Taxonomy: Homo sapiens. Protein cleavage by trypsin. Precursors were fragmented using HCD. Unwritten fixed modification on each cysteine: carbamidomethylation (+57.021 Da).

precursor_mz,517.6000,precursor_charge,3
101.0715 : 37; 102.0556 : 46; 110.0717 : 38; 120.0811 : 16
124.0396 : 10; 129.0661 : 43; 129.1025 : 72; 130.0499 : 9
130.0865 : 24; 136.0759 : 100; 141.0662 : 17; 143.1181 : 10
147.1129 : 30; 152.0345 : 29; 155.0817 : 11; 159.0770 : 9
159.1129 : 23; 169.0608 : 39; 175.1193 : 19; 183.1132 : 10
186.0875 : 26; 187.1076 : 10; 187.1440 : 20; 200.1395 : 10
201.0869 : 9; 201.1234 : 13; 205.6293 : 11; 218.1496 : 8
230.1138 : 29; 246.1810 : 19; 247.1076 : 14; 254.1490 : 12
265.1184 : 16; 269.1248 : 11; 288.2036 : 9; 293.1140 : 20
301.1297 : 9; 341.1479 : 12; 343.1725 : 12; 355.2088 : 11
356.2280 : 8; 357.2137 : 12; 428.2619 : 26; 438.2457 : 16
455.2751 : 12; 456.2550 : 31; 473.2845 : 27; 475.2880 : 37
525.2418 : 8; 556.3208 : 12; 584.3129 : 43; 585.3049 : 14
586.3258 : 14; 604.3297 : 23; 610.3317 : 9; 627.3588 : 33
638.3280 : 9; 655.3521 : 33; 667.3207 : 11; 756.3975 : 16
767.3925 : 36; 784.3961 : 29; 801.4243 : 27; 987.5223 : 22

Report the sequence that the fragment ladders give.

Taking the precursor at m/z 517.6000 with its charge of 3+, we get a neutral mass of 1549.778 Da.

Here is the y series, read from the C-terminus and starting from water plus a proton (19.018):
y1 147.1129: +128.0951 = K
y2 246.1810: +99.0681 = V
y4 475.2880: +229.1070 = a gap (could be Q + T, in either order)
y5 604.3297: +129.0417 = E
y6 767.3925: +163.0628 = Y
The gap from the last y ion to the whole peptide (MH+) is 783.39, which corresponds to a gap of unknown composition

b series, N-terminal end first, starting from the mass of a proton (1.007):
b ion 343.1725: +342.1652 = a gap (could be R + W, in either order)
b ion 456.2550: +113.0825 = L/I
b ion 584.3129: +128.0579 = Q
b ion 655.3521: +71.0392 = A
b ion 784.3961: +129.0440 = E

The steps fix {342.1652}LQAEYE{229.1070}VK, where a mass stands for residues that they leave open. Read L as L or I.

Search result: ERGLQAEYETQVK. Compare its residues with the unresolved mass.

ERG accounts for the 342.1652 gap (calc. 342.165).
TQ accounts for the 229.1070 gap (calc. 229.106).
Calculated mass 1549.774 Da; observed 1549.778 Da.

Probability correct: 99%
Ions assigned: 101.0715: imm(Q), 102.0556: a1+, 129.1025: y1-H2O+, 130.0865: y1-NH3+, 136.0759: imm(Y), 147.1129: y1+, 246.1810: y2+, 269.1248: b2-NH3+, 343.1725: b3+, 356.2280: y3-H2O+, 357.2137: y3-NH3+, 428.2619: a4+, 438.2457: b4-H2O+, 455.2751: int RGLQ, 456.2550: b4+, 475.2880: y4+, 556.3208: a5+, 584.3129: b5+, 604.3297: y5+, 627.3588: a6+, 638.3280: b6-NH3+, 655.3521: b6+, 756.3975: a7+, 767.3925: y6+, 784.3961: b7+